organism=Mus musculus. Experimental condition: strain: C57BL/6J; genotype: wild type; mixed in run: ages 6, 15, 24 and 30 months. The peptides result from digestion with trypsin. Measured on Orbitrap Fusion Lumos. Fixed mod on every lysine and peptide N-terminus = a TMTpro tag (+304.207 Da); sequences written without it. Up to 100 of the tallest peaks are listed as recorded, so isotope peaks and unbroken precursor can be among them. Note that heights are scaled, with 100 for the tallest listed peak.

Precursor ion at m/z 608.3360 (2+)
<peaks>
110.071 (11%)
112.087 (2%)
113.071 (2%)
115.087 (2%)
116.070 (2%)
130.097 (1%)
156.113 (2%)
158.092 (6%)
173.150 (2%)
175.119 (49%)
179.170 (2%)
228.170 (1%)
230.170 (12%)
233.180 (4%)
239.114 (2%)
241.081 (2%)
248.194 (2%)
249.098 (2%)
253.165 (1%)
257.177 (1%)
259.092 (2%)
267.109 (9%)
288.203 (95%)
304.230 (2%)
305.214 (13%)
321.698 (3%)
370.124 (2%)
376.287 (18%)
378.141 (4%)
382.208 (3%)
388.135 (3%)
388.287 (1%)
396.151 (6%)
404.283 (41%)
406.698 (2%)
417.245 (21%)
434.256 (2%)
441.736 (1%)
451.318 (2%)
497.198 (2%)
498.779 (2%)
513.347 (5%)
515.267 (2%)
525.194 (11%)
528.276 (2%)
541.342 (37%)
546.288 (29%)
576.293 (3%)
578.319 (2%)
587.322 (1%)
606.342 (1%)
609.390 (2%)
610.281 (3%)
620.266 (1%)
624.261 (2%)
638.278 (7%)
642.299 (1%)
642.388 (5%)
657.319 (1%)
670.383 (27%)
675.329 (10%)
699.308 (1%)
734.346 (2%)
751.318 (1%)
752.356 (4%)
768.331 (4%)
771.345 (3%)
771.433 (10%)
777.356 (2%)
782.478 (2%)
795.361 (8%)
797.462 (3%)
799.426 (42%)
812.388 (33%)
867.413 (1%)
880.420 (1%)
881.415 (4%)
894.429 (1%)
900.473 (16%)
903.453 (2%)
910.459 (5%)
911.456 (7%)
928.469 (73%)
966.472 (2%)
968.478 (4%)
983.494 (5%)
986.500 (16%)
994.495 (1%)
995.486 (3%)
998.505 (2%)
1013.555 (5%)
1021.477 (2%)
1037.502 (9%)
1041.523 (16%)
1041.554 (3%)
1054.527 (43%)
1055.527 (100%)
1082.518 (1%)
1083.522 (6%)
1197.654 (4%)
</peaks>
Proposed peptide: VHEEEIR (99%)
Modifications: only the fixed ones | Elemental formula: C46[13C]7H87N13[15N]2O17 | Calculated monoisotopic mass: 1214.6580 Da | Matched intensity: 65% | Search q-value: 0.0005 | Protein match: Desmin (Des, P31001) | Protein's organism: Mus musculus | Measured neutral mass: 1214.657 Da | Residues the ladder does not order: none
Ions assigned: 175.12 [y1], 288.20 [y2], 417.25 [y3], 546.29 [y4], 675.33 [y5], 812.39 [y6], 406.70 [y6^2], 404.28 [b1], 541.34 [b2], 670.38 [b3], 799.43 [b4], 928.47 [b5], 1041.55 [b6], 158.09 [y1-NH3], 528.28 [y4-H2O], 657.32 [y5-H2O], 795.36 [y6-NH3], 910.46 [b5-H2O], 376.29 [a1], 513.35 [a2], 642.39 [a3], 771.43 [a4], 900.47 [a5], 1013.56 [a6], 239.11 [internal-HE-CO], 241.08 [internal-EE-H2O], 249.10 [internal-HE-H2O], 259.09 [internal-EE], 267.11 [internal-HE], 370.12 [internal-EEE-H2O], 378.14 [internal-HEE-H2O], 388.14 [internal-EEE], 396.15 [internal-HEE], 525.19 [internal-HEEE], 110.07 [immonium H], 112.09 [immonium R-NH3], 305.21 [tag ion]